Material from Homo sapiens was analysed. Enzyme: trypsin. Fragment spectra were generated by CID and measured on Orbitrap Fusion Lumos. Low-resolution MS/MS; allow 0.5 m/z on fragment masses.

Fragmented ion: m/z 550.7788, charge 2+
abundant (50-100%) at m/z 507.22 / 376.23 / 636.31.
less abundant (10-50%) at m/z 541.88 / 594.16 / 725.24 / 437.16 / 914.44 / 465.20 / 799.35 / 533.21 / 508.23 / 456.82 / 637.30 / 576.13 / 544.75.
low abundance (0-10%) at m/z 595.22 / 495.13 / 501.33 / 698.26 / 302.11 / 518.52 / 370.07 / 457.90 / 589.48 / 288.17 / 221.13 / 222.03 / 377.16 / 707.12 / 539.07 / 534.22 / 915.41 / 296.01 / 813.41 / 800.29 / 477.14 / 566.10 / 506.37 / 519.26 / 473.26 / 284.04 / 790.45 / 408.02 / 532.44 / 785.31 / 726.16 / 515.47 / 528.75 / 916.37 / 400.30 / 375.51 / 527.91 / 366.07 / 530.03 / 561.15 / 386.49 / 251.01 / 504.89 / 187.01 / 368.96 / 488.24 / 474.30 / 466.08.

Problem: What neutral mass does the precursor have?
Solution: Taking the proton mass 1.00728 off the m/z and then multiplying by 2 gives 1099.543 Da.

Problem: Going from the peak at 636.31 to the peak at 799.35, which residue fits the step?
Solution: Difference 163.04, in line with tyrosine (Y) (residue mass 163.06).

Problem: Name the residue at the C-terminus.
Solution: Lysine (K).

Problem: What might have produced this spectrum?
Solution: VSDYEMK(tmt) (0.99)

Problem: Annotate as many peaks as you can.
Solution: 507.22 (y2+), 376.23 (y1+), 636.31 (y3+), 541.88 (precursor-H2O++), 594.16 (b5+), 725.24 (b6+), 437.16 (a4+), 914.44 (y5+), 465.20 (b4+), 799.35 (y4+), 508.23 (y2+ isotope), 637.30 (y3+ isotope), 576.13 (b5-H2O+), 595.22 (b5+ isotope), 501.33 (y6++), 302.11 (b3+), 377.16 (y1+ isotope), 915.41 (y5+ isotope), 800.29 (y4+ isotope), 284.04 (b3-H2O+), 726.16 (b6+ isotope), 187.01 (b2+), 466.08 (b4+ isotope)

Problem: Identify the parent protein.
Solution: Proliferating cell nuclear antigen (PCNA, P12004), residues 111 to 117.

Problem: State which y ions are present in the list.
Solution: y1, y2, y3, y4, y5 and y6.

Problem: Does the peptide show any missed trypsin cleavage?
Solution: Zero.

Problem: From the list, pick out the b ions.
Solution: b2, b3, b4, b5 and b6.